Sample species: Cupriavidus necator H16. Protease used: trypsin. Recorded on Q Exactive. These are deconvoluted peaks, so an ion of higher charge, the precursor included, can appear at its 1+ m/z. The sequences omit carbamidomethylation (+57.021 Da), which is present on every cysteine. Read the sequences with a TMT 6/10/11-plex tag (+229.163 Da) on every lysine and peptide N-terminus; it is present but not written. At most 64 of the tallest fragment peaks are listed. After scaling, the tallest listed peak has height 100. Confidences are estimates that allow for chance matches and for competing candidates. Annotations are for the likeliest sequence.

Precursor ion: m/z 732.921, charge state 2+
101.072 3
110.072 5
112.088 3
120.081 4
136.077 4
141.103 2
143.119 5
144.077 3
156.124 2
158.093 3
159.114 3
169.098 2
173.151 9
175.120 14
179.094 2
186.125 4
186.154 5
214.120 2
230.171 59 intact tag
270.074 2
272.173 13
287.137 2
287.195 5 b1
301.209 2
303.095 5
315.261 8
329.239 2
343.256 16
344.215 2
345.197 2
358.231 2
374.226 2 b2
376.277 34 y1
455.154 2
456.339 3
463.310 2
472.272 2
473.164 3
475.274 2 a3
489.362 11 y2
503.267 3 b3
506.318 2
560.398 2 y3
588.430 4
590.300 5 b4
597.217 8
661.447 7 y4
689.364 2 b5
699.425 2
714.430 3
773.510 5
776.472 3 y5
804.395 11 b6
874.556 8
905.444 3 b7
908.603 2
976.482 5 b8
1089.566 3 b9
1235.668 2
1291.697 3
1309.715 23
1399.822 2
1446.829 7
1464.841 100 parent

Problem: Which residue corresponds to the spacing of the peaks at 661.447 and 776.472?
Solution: A residue mass of 115.027, that of aspartate (D), matches the observed gap of 115.025.

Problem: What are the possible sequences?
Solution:
- GSESVDTALK 0.99